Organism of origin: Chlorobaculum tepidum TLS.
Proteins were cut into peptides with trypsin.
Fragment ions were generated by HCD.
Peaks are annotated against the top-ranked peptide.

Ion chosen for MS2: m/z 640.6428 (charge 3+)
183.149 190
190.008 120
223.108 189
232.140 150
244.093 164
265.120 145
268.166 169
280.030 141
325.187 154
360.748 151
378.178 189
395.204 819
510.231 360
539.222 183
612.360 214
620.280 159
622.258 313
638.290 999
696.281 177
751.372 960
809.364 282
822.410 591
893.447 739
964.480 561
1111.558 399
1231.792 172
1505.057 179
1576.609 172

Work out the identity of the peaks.
232.140 [y2+ +GR], 395.204 [y3+ +Y], 510.231 [y4+ +D], 638.290 [y5+ +Q], 751.372 [y6+ +I], 822.410 [y7+ +A], 893.447 [y8+ +A], 964.480 [y9+ +A], 1111.558 [y10+ +F], 696.281 [b7+], 809.364 [b8+ +I], 378.178 [y3-NH3+], 620.280 [y5-H2O+], 223.108 [a2+], 244.093 [internal-QD]

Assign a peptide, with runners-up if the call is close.
YSASASEIFAAAIQDYGR [0.99]

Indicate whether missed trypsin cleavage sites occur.
No missed sites.

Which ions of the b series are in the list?
b7 and b8.

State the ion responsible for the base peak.
What appears at m/z 638.290 is y5+, namely the last 5 residues (QDYGR), charge 1+.

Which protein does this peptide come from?
Carboxyl-terminal protease (prc, Q8KDJ6), residues 446 to 463.